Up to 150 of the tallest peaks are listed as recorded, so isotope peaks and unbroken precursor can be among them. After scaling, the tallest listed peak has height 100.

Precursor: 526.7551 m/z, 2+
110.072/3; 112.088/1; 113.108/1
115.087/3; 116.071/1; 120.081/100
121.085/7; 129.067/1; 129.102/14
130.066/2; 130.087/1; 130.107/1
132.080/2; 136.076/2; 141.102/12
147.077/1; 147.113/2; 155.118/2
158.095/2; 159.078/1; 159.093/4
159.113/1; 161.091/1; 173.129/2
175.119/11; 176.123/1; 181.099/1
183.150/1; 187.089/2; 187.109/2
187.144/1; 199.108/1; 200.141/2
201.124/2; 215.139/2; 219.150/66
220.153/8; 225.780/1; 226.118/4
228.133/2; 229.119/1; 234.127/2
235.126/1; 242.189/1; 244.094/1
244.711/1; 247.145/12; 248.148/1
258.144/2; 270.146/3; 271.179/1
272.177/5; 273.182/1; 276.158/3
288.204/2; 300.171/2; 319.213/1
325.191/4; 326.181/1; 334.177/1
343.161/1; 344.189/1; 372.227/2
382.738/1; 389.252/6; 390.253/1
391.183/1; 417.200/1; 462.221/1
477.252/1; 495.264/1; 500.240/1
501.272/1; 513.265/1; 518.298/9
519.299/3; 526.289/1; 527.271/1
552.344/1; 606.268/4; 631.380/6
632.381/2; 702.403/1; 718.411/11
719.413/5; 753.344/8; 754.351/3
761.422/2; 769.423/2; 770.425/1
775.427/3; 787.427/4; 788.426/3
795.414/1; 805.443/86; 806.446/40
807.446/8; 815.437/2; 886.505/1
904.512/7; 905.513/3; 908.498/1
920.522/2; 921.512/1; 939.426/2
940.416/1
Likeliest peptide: IWFGSADEK, 0.99
Modified residues: none; Chemical formula: C49H69N11O15; Precursor mass error: -1.7 ppm; Intensity explained: 27%; Backbone bonds with an ion: 6 of 8; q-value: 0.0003; Precursor neutral mass: 1051.496 Da; Stretches of unproven order: F3-S5
Assigned peaks:
120.081,imm. F
121.085,imm. F isotope
129.102,y1-H2O
130.087,y1-NH3
130.107,y1-H2O isotope
147.113,y1
159.093,imm. W
258.144,y2-H2O
272.177,a2
273.182,a2 isotope
276.158,y2
300.171,b2
391.183,y3
462.221,y4
753.344,y7
754.351,y7 isotope
939.426,y8

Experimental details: Protease for the digest: trypsin. Fragmentation type: HCD.